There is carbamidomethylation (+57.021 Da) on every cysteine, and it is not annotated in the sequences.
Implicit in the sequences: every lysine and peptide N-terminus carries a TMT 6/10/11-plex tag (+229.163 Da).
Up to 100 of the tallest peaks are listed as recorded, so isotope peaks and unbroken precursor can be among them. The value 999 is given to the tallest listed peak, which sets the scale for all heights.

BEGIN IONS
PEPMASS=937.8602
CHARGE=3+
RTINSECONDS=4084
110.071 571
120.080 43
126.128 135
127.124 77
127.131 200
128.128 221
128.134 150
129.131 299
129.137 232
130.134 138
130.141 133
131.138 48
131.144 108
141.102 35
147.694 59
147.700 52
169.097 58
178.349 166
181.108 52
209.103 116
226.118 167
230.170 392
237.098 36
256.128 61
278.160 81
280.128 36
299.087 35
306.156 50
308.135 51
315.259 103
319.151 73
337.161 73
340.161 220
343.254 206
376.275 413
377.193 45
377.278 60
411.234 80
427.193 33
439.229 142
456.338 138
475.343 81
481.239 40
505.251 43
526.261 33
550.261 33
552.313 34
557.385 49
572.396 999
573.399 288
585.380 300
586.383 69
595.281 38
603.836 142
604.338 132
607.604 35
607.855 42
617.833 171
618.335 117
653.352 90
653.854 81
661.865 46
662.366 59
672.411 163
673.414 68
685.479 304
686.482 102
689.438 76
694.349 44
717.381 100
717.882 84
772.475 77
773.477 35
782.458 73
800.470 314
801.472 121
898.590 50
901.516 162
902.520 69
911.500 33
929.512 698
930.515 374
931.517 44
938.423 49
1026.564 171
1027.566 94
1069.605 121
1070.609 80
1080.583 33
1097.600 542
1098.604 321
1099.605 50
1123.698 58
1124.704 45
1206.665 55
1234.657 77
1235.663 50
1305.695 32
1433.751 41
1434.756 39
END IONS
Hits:
- LLESQEPAHAQPASPQNVLPVK: firm, 99%
Mods: only the fixed ones
Molecular formula: C120[13C]8H209N31[15N]2O37
Monoisotopic mass: 2810.5696 Da
Bond coverage: 17 of 21
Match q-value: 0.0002
Source protein: Ubiquitin-protein ligase E3B (UBE3B, Q7Z3V4)
Organism: Homo sapiens
Observed mass: 2810.559 Da
What each peak is: 110.071 is immonium H, 126.128 is reporter, 127.124 is reporter, 127.131 is reporter, 128.128 is reporter, 128.134 is reporter, 129.131 is reporter, 129.137 is reporter, 130.134 is reporter, 130.141 is reporter, 131.138 is reporter, 131.144 is reporter, 141.102 is int. PA-CO, 169.097 is int. PA, 181.108 is int. AH-CO, 209.103 is int. AH, 226.118 is int. QP, 230.170 is cleaved tag, 256.128 is int. PAS, 306.156 is int. PAH, 315.259 is a1, 337.161 is int. HAQ, 340.161 is int. PQN, 343.254 is b1, 376.275 is y1, 377.193 is int. PAHA, 377.278 is y1 isotope, 427.193 is int. SPQN, 439.229 is int. PQNV, 456.338 is b2, 475.343 is y2, 481.239 is int. PASPQ, 505.251 is int. PAHAQ, 552.313 is int. PQNVL, 557.385 is a3, 572.396 is y3, 573.399 is y3 isotope, 585.380 is b3, 586.383 is b3 isotope, 595.281 is int. PASPQN, 617.833 is b9²⁺, 618.335 is b9²⁺ isotope, 653.352 is b10²⁺, 653.854 is b10²⁺ isotope, 672.411 is b4, 673.414 is b4 isotope, 685.479 is y4, 686.482 is y4 isotope, 717.381 is b11²⁺, 717.882 is b11²⁺ isotope, 772.475 is a5, 773.477 is a5 isotope, 782.458 is b5-H2O, 800.470 is b5, 801.472 is b5 isotope, 898.590 is y6, 901.516 is a6, 902.520 is a6 isotope, 911.500 is b6-H2O, 929.512 is b6, 930.515 is b6 isotope, 931.517 is b6 2nd isotope, 1026.564 is b7, 1027.566 is b7 isotope, 1069.605 is a8, 1070.609 is a8 isotope, 1080.583 is b8-NH3, 1097.600 is b8, 1098.604 is b8 isotope, 1099.605 is b8 2nd isotope, 1123.698 is y8, 1124.704 is y8 isotope, 1206.665 is a9, 1234.657 is b9, 1235.663 is b9 isotope, 1305.695 is b10, 1433.751 is b11, 1434.756 is b11 isotope

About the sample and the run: The study's record names Homo sapiens and Mus musculus. Experimental condition: material: patient-derived xenograft tumor; clinical group: ER-positive breast cancer; fraction: 05. The enzyme used for digestion was trypsin. How were the spectra acquired? On LTQ Orbitrap, using HCD.